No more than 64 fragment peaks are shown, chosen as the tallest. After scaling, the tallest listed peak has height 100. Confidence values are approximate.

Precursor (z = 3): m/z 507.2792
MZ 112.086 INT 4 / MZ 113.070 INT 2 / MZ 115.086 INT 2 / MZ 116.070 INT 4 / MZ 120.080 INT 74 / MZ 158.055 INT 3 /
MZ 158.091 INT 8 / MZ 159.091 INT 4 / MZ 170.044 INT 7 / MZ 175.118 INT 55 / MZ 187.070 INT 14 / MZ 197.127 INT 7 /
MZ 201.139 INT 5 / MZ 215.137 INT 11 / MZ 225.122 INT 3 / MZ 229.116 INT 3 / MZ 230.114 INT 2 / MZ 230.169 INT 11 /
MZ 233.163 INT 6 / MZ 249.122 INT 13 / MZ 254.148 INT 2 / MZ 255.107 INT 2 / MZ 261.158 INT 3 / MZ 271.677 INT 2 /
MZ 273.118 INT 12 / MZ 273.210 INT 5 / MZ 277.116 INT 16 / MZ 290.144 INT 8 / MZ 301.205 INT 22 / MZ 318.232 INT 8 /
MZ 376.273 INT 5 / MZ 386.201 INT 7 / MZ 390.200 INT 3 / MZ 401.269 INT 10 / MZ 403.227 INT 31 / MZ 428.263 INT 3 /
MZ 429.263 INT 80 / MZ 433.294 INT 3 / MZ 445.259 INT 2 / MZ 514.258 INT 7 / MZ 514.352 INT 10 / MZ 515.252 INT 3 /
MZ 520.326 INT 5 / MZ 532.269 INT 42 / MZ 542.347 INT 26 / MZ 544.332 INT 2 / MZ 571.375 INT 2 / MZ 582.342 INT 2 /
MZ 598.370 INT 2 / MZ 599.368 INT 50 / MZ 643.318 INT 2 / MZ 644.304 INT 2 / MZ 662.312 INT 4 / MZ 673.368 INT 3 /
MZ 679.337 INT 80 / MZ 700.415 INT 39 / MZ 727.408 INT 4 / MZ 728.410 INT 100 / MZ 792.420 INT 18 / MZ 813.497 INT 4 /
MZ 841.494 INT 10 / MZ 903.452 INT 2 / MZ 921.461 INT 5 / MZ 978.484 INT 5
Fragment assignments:
m/z 175.118: y1
m/z 290.144: y2
m/z 403.227: y3
m/z 532.269: y4
m/z 679.337: y5
m/z 792.420: y6
m/z 921.461: y7
m/z 978.484: y8
m/z 301.205: b1
m/z 429.263: b2
m/z 542.347: b3
m/z 599.368: b4
m/z 728.410: b5
m/z 841.494: b6
m/z 158.091: y1-NH3
m/z 273.118: y2-NH3
m/z 386.201: y3-NH3
m/z 514.258: y4-H2O
m/z 662.312: y5-NH3
m/z 903.452: y7-H2O
m/z 582.342: b4-NH3
m/z 273.210: a1
m/z 401.269: a2
m/z 514.352: a3
m/z 571.375: a4
m/z 700.415: a5
m/z 813.497: a6
m/z 187.070: GE internal
m/z 229.116: LD internal
m/z 233.163: IF-CO internal
m/z 249.122: FE-CO internal
m/z 261.158: IF internal
m/z 277.116: FE internal
m/z 390.200: EIF internal
m/z 112.086: imm. R-NH3
m/z 120.080: imm. F
m/z 230.169: tag ion
m/z 515.252: y4-H2O M+1
Best candidate: (tmt)-AQLGEIFELDR
Confidence: confident, 99%
Modified residues: a TMT 6/10/11-plex tag on the N-terminus; Formula: C65[13C]4H111N16[15N]O21; Calculated monoisotopic mass: 1518.8245 Da; Precursor mass error: -5.7 ppm; Backbone bonds with an ion: 10 of 10; Source protein: Photosystem II CP47 reaction center protein (psbB, P56777); Species: Arabidopsis thaliana; Precursor neutral mass: 1518.816 Da; Residues the ladder does not order: none

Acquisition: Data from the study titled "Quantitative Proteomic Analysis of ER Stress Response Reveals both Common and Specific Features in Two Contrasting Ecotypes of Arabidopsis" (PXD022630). The sample originates from Arabidopsis thaliana. Conditions of this sample: material: whole seedlings. Digest: trypsin. Instrument used: Q Exactive. Fragmentation used: HCD.